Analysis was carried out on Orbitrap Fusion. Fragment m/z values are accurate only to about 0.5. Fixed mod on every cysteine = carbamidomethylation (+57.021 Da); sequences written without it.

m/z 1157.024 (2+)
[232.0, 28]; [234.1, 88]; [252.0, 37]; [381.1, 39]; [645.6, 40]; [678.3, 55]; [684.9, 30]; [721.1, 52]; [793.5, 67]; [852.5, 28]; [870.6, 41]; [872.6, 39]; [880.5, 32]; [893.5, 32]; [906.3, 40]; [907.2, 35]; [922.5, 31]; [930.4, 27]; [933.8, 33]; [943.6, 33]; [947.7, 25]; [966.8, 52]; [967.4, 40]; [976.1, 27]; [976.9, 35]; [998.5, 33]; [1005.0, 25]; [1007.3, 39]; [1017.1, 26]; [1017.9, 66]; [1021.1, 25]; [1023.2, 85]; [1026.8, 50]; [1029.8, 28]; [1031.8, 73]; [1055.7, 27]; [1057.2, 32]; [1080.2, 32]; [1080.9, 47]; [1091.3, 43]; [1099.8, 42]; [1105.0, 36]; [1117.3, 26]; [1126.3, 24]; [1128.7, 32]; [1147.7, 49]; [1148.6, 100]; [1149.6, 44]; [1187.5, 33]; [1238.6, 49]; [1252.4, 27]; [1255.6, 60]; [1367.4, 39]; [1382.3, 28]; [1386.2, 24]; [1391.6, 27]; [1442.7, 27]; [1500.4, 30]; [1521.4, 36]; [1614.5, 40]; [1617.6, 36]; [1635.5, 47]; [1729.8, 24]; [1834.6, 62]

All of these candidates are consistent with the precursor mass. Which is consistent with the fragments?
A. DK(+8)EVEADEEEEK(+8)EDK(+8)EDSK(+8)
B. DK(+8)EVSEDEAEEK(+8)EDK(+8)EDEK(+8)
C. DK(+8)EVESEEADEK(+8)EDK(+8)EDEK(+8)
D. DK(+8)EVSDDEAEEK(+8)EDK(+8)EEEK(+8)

Answer: D
b and y ions with a match: 7 for A, 8 for B, 9 for C and 14 for D.

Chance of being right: 99%
Marked peaks: {"234.1": "b(2)-H2O", "252.0": "b(2)", "381.1": "b(3)", "678.3": "y(5)", "793.5": "y(6)", "922.5": "y(7)", "1031.8": "y(17)^2", "1080.2": "b(18)^2", "1099.8": "y(18)^2", "1126.3": "b(10)", "1147.7": "precursor-H2O^2", "1187.5": "y(9)", "1255.6": "b(11)", "1391.6": "b(12)", "1635.5": "b(14)", "1729.8": "y(14)-NH3"}